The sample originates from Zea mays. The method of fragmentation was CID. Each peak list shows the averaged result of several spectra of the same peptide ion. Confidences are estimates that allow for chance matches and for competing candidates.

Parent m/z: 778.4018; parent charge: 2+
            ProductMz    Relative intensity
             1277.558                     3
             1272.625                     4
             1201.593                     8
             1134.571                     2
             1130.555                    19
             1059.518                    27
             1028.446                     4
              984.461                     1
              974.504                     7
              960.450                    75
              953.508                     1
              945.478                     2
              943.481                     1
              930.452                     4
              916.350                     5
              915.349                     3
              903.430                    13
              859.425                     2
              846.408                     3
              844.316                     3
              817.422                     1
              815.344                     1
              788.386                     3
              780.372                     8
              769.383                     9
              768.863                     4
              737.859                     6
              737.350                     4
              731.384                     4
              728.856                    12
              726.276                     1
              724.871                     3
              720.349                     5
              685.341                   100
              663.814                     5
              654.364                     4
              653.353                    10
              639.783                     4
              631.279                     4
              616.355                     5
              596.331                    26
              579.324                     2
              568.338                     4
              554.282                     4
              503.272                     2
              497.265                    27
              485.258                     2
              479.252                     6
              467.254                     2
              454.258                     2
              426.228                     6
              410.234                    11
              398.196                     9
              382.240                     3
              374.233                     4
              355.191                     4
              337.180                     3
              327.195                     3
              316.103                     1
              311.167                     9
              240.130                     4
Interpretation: VSPAAAVGGDDLEGAVK (0.99)
Monoisotopic mass: 1554.7890 Da
Explained intensity: 79%
Backbone bonds with an ion: 13 of 16
Order taken from the database: G14-K17
Assignments: 240.130 internal PAA | 311.167 internal PAAA | 327.195 a4 | 337.180 b4-18 | 355.191 b4 | 374.233 y4 | 410.234 internal PAAAV | 426.228 b5 | 467.254 internal PAAAVG | 479.252 b6-18 | 497.265 b6 | 503.272 y5 | 568.338 a7 | 596.331 b7 | 616.355 y6 | 653.353 b8 | 654.364 b8 13C | 685.341 y15^2 | 720.349 y16-17^2 | 728.856 y16^2 | 731.384 y7 | 769.383 parent-18^2 | 846.408 y8 | 903.430 y9 | 960.450 y10 | 1059.518 y11 | 1130.555 y12 | 1201.593 y13 | 1272.625 y14